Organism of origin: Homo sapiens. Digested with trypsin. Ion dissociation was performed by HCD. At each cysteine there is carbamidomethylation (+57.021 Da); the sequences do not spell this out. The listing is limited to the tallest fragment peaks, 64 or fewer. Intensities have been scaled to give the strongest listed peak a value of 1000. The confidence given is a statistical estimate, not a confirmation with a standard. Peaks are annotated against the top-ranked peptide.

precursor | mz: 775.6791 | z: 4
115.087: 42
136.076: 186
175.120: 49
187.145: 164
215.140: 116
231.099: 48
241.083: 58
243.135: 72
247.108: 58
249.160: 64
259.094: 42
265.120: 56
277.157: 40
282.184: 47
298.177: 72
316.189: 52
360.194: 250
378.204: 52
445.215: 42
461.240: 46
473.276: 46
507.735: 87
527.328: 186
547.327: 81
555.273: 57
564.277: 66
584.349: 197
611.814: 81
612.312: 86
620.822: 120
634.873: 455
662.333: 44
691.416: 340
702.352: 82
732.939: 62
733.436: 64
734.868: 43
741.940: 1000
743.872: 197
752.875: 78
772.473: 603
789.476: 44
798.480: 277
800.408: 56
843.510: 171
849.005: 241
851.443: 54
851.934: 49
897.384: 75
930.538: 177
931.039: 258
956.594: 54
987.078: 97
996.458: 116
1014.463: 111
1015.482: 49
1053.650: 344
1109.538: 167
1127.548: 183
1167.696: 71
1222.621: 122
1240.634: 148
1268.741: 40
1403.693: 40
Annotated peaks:
  175.120 y1
  547.327 y5
  772.473 y7
  843.510 y8
  956.594 y9
  1053.650 y10
  527.328 y10^2
  1167.696 y11
  584.349 y11^2
  1268.741 y12
  634.873 y12^2
  691.416 y13^2
  741.940 y14^2
  798.480 y15^2
  849.005 y16^2
  930.538 y17^2
  987.078 y18^2
  259.094 b2
  1014.463 b9
  507.735 b9^2
  1127.548 b10
  564.277 b10^2
  1240.634 b11
  620.822 b11^2
  1403.693 b12
  702.352 b12^2
  752.875 b13^2
  732.939 y14-H2O^2
  789.476 y15-H2O^2
  241.083 b2-H2O
  897.384 b8-H2O
  996.458 b9-H2O
  1109.538 b10-H2O
  555.273 b10-H2O^2
  1222.621 b11-H2O
  611.814 b11-H2O^2
  612.312 b11-NH3^2
  743.872 b13-H2O^2
  800.408 b14-H2O^2
  231.099 a2
  187.145 TI-CO internal
  215.140 TI internal
  247.108 YT-H2O internal
  249.160 LY-CO internal
  265.120 YT internal
  277.157 LY internal
  282.184 PLA internal
  298.177 TIT-H2O internal
  316.189 TIT internal
  360.194 LYT-H2O internal
  378.204 LYT internal
  136.076 imm(Y)
  733.436 y14-H2O^2 13C
  931.039 y17^2 13C
Suggested sequence: EENGNQSRVILYTITLTNPLAPKTATVR - 99%
PTMs: none | Chemical formula: C135H227N39O44 | Theoretical neutral mass: 3098.6724 Da | Explained intensity: 94% | Backbone bonds with an ion: 16 of 27 | Species: Homo sapiens